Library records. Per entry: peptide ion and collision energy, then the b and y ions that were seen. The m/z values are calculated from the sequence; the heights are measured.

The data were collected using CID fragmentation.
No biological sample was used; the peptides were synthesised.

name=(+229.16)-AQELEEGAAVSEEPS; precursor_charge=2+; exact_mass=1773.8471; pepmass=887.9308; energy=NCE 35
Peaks
301.207 (1) b1
332.145 (8) y3
429.266 (1) b2
461.188 (2) y4
548.220 (31) y5
558.308 (2) b3
647.288 (8) y6
671.393 (7) b4
718.325 (15) y7
789.362 (3) y8
800.435 (13) b5
846.384 (8) y9
929.478 (10) b6
975.427 (6) y10
986.499 (4) b7
1057.536 (30) b8
1104.469 (2) y11
1128.573 (22) b9
1217.553 (2) y12
1227.642 (100) b10
1314.674 (7) b11
1443.716 (17) b12
1572.759 (62) b13
END

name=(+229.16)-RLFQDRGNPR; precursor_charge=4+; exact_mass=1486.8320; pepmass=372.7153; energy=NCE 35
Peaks
136.589 (2) y2++
175.119 (13) y1
193.639 (10) b1++
222.122 (1) y4++
250.181 (2) b2++
272.172 (26) y2
300.172 (63) y5++
323.716 (11) b3++
330.502 (4) y8+++
349.208 (23) b6+++
357.686 (33) y6++
368.197 (1) y9+++
386.215 (9) y3
387.745 (13) b4++
406.230 (45) b8+++
421.715 (34) y7++
438.581 (14) b9+++
443.236 (16) y4
445.258 (100) b5++
495.249 (23) y8++
523.309 (2) b6++
551.791 (18) y9++
608.841 (1) b8++
646.424 (1) b3
657.367 (1) b9++
END

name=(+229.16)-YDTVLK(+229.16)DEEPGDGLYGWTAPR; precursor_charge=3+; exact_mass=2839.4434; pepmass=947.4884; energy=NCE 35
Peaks
343.209 (4) y3
344.182 (2) y6++
393.234 (3) b1
425.714 (1) y7++
444.257 (3) y4
508.260 (21) b2
568.280 (2) y10++
589.863 (12) b6++
609.308 (4) b3
630.336 (3) y5
645.317 (4) y12++
647.376 (63) b7++
687.357 (8) y6
708.377 (6) b4
709.839 (2) y13++
711.898 (23) b8++
774.360 (3) y14++
776.419 (54) b9++
821.461 (6) b5
824.945 (3) b10++
831.873 (2) y15++
850.421 (8) y7
853.456 (5) b11++
910.970 (100) b12++
939.480 (4) b13++
963.505 (3) y8
996.022 (4) b14++
1010.502 (5) y16++
1020.526 (60) y9
1067.044 (5) y17++
1077.554 (7) b15++
1106.065 (7) b16++
1116.578 (4) y18++
1135.553 (3) y10
1167.102 (29) y19++
1192.575 (3) y11
1199.104 (4) b17++
1224.616 (9) y20++
1249.628 (7) b18++
1285.147 (5) b19++
1289.627 (28) y12
1293.745 (3) b7
1333.673 (8) b20++
1418.670 (5) y13
1422.788 (1) b8
1547.713 (11) y14
1551.831 (3) b9
1648.883 (2) b10
1662.740 (3) y15
END

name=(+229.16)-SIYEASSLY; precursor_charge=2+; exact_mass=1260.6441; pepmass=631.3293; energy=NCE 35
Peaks
295.165 (8) y2
469.229 (4) y4
540.266 (100) y5
593.350 (4) b3
722.392 (8) b4
793.429 (8) b5
880.461 (8) b6
967.493 (24) b7
1080.578 (8) b8
END

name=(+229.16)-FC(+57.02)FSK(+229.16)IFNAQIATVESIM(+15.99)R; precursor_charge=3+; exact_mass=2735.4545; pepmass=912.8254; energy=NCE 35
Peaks
564.817 (8) b5++
621.359 (25) b6++
694.894 (25) b7++
751.915 (50) b8++
787.434 (42) b9++
851.429 (100) y7
922.466 (8) y8
943.524 (33) b12++
994.047 (17) b13++
1035.550 (8) y9
1108.103 (33) b15++
1163.609 (8) y10
1180.619 (17) y18++
1281.679 (8) b18++
END

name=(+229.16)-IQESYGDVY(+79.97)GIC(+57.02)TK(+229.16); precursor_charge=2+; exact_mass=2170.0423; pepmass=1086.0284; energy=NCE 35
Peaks
343.254 (9) b1
376.276 (23) y1
471.313 (14) b2
477.323 (10) y2
600.355 (30) b3
637.354 (26) y3
687.387 (17) b4
750.438 (5) y4
807.460 (21) y5
850.451 (19) b5
907.472 (12) b6
914.905 (2) y13++
1022.499 (100) b7
1050.489 (20) y6
1121.568 (16) b8
1149.558 (56) y7
1264.585 (10) y8
1321.606 (29) y9
1364.597 (11) b9
1421.619 (4) b10
1484.669 (11) y10
1534.703 (17) b11
1571.701 (17) y11
1694.733 (4) b12
1700.744 (1) y12
1795.781 (5) b13
END

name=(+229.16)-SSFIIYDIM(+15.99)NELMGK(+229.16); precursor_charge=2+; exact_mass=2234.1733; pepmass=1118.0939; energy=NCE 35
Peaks
317.202 (2) b1
376.276 (33) y1
404.234 (7) b2
433.297 (20) y2
551.303 (33) b3
564.338 (18) y3
664.387 (58) b4
677.422 (20) y4
729.862 (3) y10++
777.471 (57) b5
806.464 (8) y5
842.946 (2) y12++
916.480 (5) y13++
920.507 (25) y6
940.534 (32) b6
959.996 (3) y14++
1055.561 (100) b7
1067.543 (42) y7
1168.645 (23) b8
1180.627 (30) y8
1295.654 (18) y9
1315.681 (7) b9
1429.724 (2) b10
1458.717 (27) y10
1558.766 (7) b11
1571.801 (15) y11
1671.850 (5) b12
1684.885 (5) y12
1802.891 (7) b13
1831.953 (2) y13
1859.912 (20) b14
END

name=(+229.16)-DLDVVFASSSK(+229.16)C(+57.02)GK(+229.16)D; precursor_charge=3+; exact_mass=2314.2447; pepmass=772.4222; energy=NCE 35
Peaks
345.197 (20) b1
458.281 (10) b2
491.303 (2) y2
533.310 (7) y5++
548.324 (11) y3
573.308 (89) b3
576.826 (12) y6++
620.342 (18) y7++
663.858 (27) y8++
672.377 (51) b4
699.377 (33) y9++
708.355 (25) y4
804.456 (16) b11++
822.445 (28) y11++
871.979 (100) y12++
884.471 (11) b12++
912.982 (4) b13++
918.513 (16) b6
929.493 (26) y13++
986.035 (34) y14++
989.551 (14) b7
1065.613 (6) y5
1076.583 (5) b8
1152.645 (6) y6
1163.615 (2) b9
1239.677 (6) y7
1326.709 (7) y8
1397.746 (4) y9
1544.814 (3) y10
1643.883 (1) y11
END

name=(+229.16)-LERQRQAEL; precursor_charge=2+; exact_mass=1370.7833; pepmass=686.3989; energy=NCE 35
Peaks
343.254 (4) b1
450.754 (8) y7++
456.782 (12) b5++
472.297 (16) b2
515.275 (1) y8++
520.812 (8) b6++
556.330 (10) b7++
616.341 (4) y5
620.852 (100) b8++
628.398 (7) b3
744.400 (5) y6
756.457 (1) b4
900.501 (13) y7
912.558 (3) b5
END

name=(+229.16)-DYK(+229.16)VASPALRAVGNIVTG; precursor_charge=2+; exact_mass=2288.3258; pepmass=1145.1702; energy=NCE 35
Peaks
345.197 (4) b1
508.260 (1) b2
584.346 (2) y12++
627.862 (2) y13++
663.380 (1) y14++
702.419 (5) b9++
730.409 (2) y8
780.469 (9) b10++
815.988 (5) b11++
865.518 (29) b3
886.510 (8) y9
891.544 (7) y16++
894.033 (7) b13++
951.054 (26) b14++
964.587 (26) b4
973.075 (100) y17++
999.595 (16) y10
1007.596 (42) b15++
1035.624 (20) b5
1057.130 (57) b16++
1070.632 (28) y11
1107.654 (25) b17++
1122.656 (23) b6
1167.684 (23) y12
1254.716 (17) y13
1290.746 (3) b8
1325.754 (22) y14
1403.830 (3) b9
1424.822 (16) y15
1559.931 (2) b10
1630.968 (1) b11
1730.036 (1) b12
1782.080 (2) y16
1945.143 (10) y17
END

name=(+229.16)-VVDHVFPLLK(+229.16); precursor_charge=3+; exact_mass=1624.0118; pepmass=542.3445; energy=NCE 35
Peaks
329.239 (3) b1
340.700 (33) b4++
350.252 (52) y4++
376.276 (22) y1
390.234 (77) b5++
423.786 (43) y5++
428.307 (4) b2
463.768 (100) b6++
473.320 (2) y6++
489.360 (22) y2
512.295 (5) b7++
568.837 (10) b8++
602.444 (6) y3
625.379 (14) b9++
648.898 (2) y9++
680.393 (9) b4
699.497 (68) y4
779.461 (15) b5
846.565 (12) y5
926.530 (14) b6
END

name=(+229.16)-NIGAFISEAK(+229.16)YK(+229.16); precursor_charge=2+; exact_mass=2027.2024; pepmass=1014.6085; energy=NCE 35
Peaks
344.213 (29) b1
376.276 (16) y1
457.297 (24) b2
514.319 (27) b3
539.339 (22) y2
585.356 (42) b4
592.358 (8) y6++
648.900 (3) y7++
722.434 (7) y8++
732.424 (70) b5
745.443 (22) b10++
757.953 (5) y9++
786.464 (11) y10++
826.974 (27) b11++
843.006 (26) y11++
845.508 (49) b6
896.597 (28) y3
932.540 (19) b7
967.634 (65) y4
1061.583 (27) b8
1096.677 (20) y5
1132.620 (16) b9
1183.709 (100) y6
1296.793 (43) y7
1443.861 (32) y8
1489.878 (19) b10
1514.898 (11) y9
1571.920 (51) y10
1652.941 (12) b11
1685.004 (16) y11
END

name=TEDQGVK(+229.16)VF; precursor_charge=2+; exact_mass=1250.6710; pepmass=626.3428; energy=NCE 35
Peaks
231.098 (5) b2
265.155 (5) y2
346.124 (5) b3
453.784 (5) y6++
474.183 (5) b4
494.269 (26) b7++
511.298 (17) y7++
531.205 (4) b5
543.803 (100) b8++
575.819 (4) y8++
622.413 (9) y3
721.481 (4) y4
778.502 (15) y5
906.561 (3) y6
987.531 (10) b7
1021.588 (4) y7
END